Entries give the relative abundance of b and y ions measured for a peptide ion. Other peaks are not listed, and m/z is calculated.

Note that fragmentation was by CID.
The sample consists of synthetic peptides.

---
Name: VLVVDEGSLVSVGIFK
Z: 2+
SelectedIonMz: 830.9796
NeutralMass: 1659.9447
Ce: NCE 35
ms2:
  294.181: 149  # y2
  312.228: 98  # b3
  407.265: 155  # y3
  411.297: 65  # b4
  464.287: 431  # y4
  475.289: 4  # y9++
  526.324: 66  # b5
  563.355: 190  # y5
  568.322: 10  # y11++
  625.835: 8  # y12++
  650.387: 999  # y6
  655.366: 113  # b6
  675.369: 128  # y13++
  712.388: 88  # b7
  724.903: 171  # y14++
  749.456: 564  # y7
  781.445: 86  # y15++
  799.420: 161  # b8
  862.540: 157  # y8
  912.504: 290  # b9
  949.572: 182  # y9
  1006.593: 444  # y10
  1011.572: 556  # b10
  1098.604: 99  # b11
  1135.636: 173  # y11
  1197.672: 82  # b12
  1250.663: 413  # y12
  1254.694: 169  # b13
  1349.731: 309  # y13
  1367.778: 119  # b14
  1448.800: 86  # y14
  1514.846: 20  # b15
  1561.884: 1  # y15

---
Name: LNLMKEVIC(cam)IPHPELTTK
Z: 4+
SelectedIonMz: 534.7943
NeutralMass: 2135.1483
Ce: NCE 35
ms2:
  175.108: 47  # y3++
  228.134: 154  # b2
  248.160: 19  # y2
  296.171: 28  # y5++
  300.681: 30  # b5++
  308.171: 32  # y8+++
  341.218: 105  # b3
  344.697: 71  # y6++
  349.208: 25  # y3
  365.202: 37  # b6++
  399.210: 99  # y10+++
  413.227: 20  # y7++
  414.736: 75  # b7++
  436.904: 228  # y11+++
  461.753: 143  # y8++
  462.292: 138  # y4
  469.927: 139  # y12+++
  471.278: 313  # b8++
  472.259: 88  # b4
  483.597: 70  # b12+++
  512.941: 169  # y13+++
  515.948: 595  # b13+++
  518.295: 380  # y9++
  551.293: 68  # b9++
  558.962: 24  # b14+++
  596.656: 43  # b15+++
  598.311: 999  # y10++
  599.320: 665  # y15+++
  600.354: 326  # b5
  630.339: 53  # b16+++
  637.014: 948  # y16+++
  654.853: 354  # y11++
  656.362: 87  # b11++
  675.029: 934  # y17+++
  688.388: 186  # y6
  704.387: 127  # y12++
  724.891: 55  # b12++
  729.396: 87  # b6
  768.908: 73  # y13++
  773.418: 108  # b13++
  825.446: 52  # y7
  828.465: 106  # b7
  832.956: 21  # y14++
  894.481: 37  # b15++
  898.476: 17  # y15++
  922.499: 87  # y8
  941.549: 33  # b8
  995.529: 3  # b17++
  1035.583: 3  # y9
  1101.579: 5  # b9
  1407.766: 2  # y12

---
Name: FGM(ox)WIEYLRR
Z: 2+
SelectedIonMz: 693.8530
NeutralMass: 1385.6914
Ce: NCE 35
ms2:
  205.097: 30  # b2
  331.220: 68  # y2
  352.133: 130  # b3
  425.251: 96  # y6++
  444.304: 90  # y3
  518.290: 347  # y7++
  538.212: 197  # b4
  607.367: 999  # y4
  620.319: 181  # y9++
  651.296: 556  # b5
  736.410: 222  # y5
  780.339: 238  # b6
  849.494: 137  # y6
  943.402: 96  # b7
  1035.573: 30  # y7
  1056.486: 45  # b8
  1182.609: 11  # y8
  1212.587: 619  # b9
  1239.630: 107  # y9

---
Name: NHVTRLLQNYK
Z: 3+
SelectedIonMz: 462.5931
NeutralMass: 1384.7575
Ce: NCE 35
ms2:
  147.113: 30  # y1
  212.613: 5  # y3++
  252.109: 312  # b2
  304.667: 26  # b5++
  310.176: 20  # y2
  333.184: 41  # y5++
  351.178: 93  # b3
  361.209: 74  # b6++
  389.727: 12  # y6++
  417.751: 66  # b7++
  424.219: 25  # y3
  467.777: 9  # y7++
  481.780: 71  # b8++
  518.301: 400  # y8++
  538.802: 155  # b9++
  552.278: 46  # y4
  567.835: 999  # y9++
  608.326: 15  # b5
  620.333: 133  # b10++
  636.365: 55  # y10++
  665.362: 43  # y5
  721.410: 25  # b6
  778.446: 19  # y6
  834.494: 9  # b7
  934.547: 1  # y7
  962.553: 5  # b8
  1076.596: 5  # b9

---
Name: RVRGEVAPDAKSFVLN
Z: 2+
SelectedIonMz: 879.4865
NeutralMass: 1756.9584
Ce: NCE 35
ms2:
  246.145: 2  # y2
  256.177: 9  # b2
  345.213: 8  # y3
  412.278: 48  # b3
  433.254: 36  # b8++
  447.240: 49  # y8++
  469.299: 33  # b4
  490.767: 518  # b9++
  492.282: 64  # y4
  526.286: 77  # b10++
  531.285: 4  # y10++
  579.314: 26  # y5
  590.333: 131  # b11++
  598.342: 60  # b5
  645.340: 17  # y12++
  697.410: 63  # b6
  707.383: 167  # b13++
  707.409: 167  # y6
  756.918: 159  # b14++
  768.448: 100  # b7
  778.446: 570  # y7
  801.436: 33  # y15++
  813.460: 999  # b15++
  865.500: 52  # b8
  893.473: 18  # y8
  980.527: 969  # b9
  990.525: 74  # y9
  1051.564: 47  # b10
  1061.563: 32  # y10
  1160.631: 27  # y11
  1179.659: 19  # b11
  1266.691: 2  # b12
  1289.674: 6  # y12
  1346.695: 15  # y13
  1413.760: 7  # b13
  1512.828: 3  # b14
  1601.865: 2  # y15

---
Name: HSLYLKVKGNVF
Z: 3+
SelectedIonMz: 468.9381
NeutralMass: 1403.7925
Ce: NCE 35
ms2:
  166.086: 411  # y1
  225.098: 98  # b2
  251.126: 15  # b4++
  265.155: 38  # y2
  307.668: 15  # b5++
  332.195: 18  # y6++
  338.182: 70  # b3
  371.716: 31  # b6++
  379.198: 23  # y3
  396.242: 72  # y7++
  421.250: 83  # b7++
  485.298: 55  # b8++
  501.246: 176  # b4
  513.808: 25  # b9++
  534.316: 34  # y9++
  564.314: 84  # y5
  570.830: 88  # b10++
  614.330: 162  # b5
  620.364: 999  # b11++
  634.374: 195  # y11++
  663.382: 194  # y6
  742.425: 36  # b6
  791.477: 56  # y7
  841.493: 9  # b7
  904.561: 9  # y8
  969.588: 4  # b8
  1026.609: 1  # b9
  1067.625: 1  # y9
  1140.652: 1  # b10

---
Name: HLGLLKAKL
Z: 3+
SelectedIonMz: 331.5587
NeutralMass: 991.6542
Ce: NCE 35
ms2:
  126.079: 1  # b2++
  132.102: 187  # y1
  166.121: 9  # y3++
  211.132: 4  # b4++
  230.168: 119  # y4++
  251.150: 551  # b2
  260.197: 67  # y2
  267.674: 31  # b5++
  286.710: 183  # y5++
  308.172: 140  # b3
  331.721: 31  # b6++
  343.252: 30  # y6++
  367.240: 52  # b7++
  371.763: 375  # y7++
  421.256: 928  # b4
  428.305: 773  # y8++
  431.287: 999  # b8++
  459.329: 664  # y4
  534.340: 404  # b5
  572.413: 97  # y5
  662.435: 54  # b6
  685.497: 4  # y6
  733.472: 17  # b7
  742.519: 16  # y7

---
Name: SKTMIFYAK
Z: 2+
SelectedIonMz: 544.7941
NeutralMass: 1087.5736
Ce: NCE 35
ms2:
  216.134: 299  # b2
  218.150: 22  # y2
  281.157: 4  # b5++
  317.182: 53  # b3
  354.691: 2  # b6++
  381.213: 54  # y3
  386.707: 2  # y6++
  436.223: 5  # b7++
  437.231: 4  # y7++
  448.222: 40  # b4
  501.278: 68  # y8++
  528.282: 150  # y4
  561.307: 44  # b5
  641.366: 115  # y5
  708.375: 30  # b6
  772.406: 301  # y6
  871.438: 29  # b7
  873.454: 999  # y7
  942.475: 61  # b8
  1001.549: 1  # y8

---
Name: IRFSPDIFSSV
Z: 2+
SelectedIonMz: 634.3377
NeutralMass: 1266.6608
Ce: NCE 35
ms2:
  205.118: 175  # y2
  270.192: 50  # b2
  292.150: 169  # y3
  301.176: 1  # b5++
  358.690: 1  # b6++
  415.232: 48  # b7++
  417.261: 27  # b3
  439.219: 401  # y4
  488.766: 298  # b8++
  504.293: 186  # b4
  532.282: 312  # b9++
  552.303: 115  # y5
  575.798: 425  # b10++
  577.796: 5  # y10++
  601.346: 7  # b5
  667.330: 2  # y6
  716.373: 118  # b6
  764.383: 156  # y7
  829.457: 999  # b7
  851.415: 15  # y8
  976.525: 725  # b8
  998.483: 73  # y9
  1063.557: 406  # b9
  1150.589: 52  # b10
  1154.584: 2  # y10

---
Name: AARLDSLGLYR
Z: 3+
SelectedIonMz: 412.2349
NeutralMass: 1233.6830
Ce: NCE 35
ms2:
  143.081: 55  # b2
  150.095: 1  # b3++
  175.119: 34  # y1
  206.637: 5  # b4++
  226.137: 35  # y3++
  254.648: 287  # y4++
  264.150: 11  # b5++
  299.183: 34  # b3
  307.666: 36  # b6++
  311.190: 71  # y5++
  338.182: 301  # y2
  354.706: 24  # y6++
  364.208: 763  # b7++
  392.719: 219  # b8++
  449.261: 166  # b9++
  451.266: 113  # y3
  508.288: 999  # y4
  527.294: 93  # b5
  530.793: 47  # b10++
  546.812: 27  # y9++
  582.330: 13  # y10++
  614.326: 77  # b6
  621.372: 25  # y5
  708.404: 6  # y6
  727.410: 125  # b7
  784.431: 36  # b8
  823.431: 1  # y7

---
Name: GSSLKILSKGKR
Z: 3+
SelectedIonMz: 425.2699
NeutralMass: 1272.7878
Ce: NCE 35
ms2:
  145.061: 41  # b2
  152.111: 1  # y2++
  175.119: 204  # y1
  180.621: 35  # y3++
  232.093: 13  # b3
  237.140: 7  # b5++
  244.669: 51  # y4++
  288.185: 258  # y5++
  303.214: 45  # y2
  344.727: 109  # y6++
  345.177: 59  # b4
  360.235: 473  # y3
  393.740: 47  # b8++
  401.269: 191  # y7++
  457.787: 26  # b9++
  465.316: 381  # y8++
  473.272: 30  # b5
  486.298: 13  # b10++
  488.330: 121  # y4
  521.858: 999  # y9++
  550.345: 195  # b11++
  565.374: 642  # y10++
  575.362: 213  # y5
  586.356: 117  # b6
  608.890: 18  # y11++
  688.446: 92  # y6
  699.440: 113  # b7
  786.472: 58  # b8
  801.531: 69  # y7
  914.567: 13  # b9
  929.625: 7  # y8
  971.588: 4  # b10
  1042.709: 1  # y9

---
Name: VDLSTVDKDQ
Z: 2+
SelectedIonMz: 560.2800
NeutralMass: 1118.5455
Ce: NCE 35
ms2:
  215.103: 308  # b2
  262.103: 49  # y2
  328.187: 353  # b3
  353.174: 4  # y6++
  390.198: 182  # y3
  396.690: 10  # y7++
  415.219: 231  # b4
  453.232: 211  # y8++
  487.245: 999  # b9++
  505.225: 641  # y4
  510.746: 45  # y9++
  516.266: 225  # b5
  604.294: 518  # y5
  615.335: 270  # b6
  705.341: 631  # y6
  730.362: 167  # b7
  792.373: 790  # y7
  858.457: 189  # b8
  905.457: 460  # y8
  973.484: 717  # b9
  1020.484: 74  # y9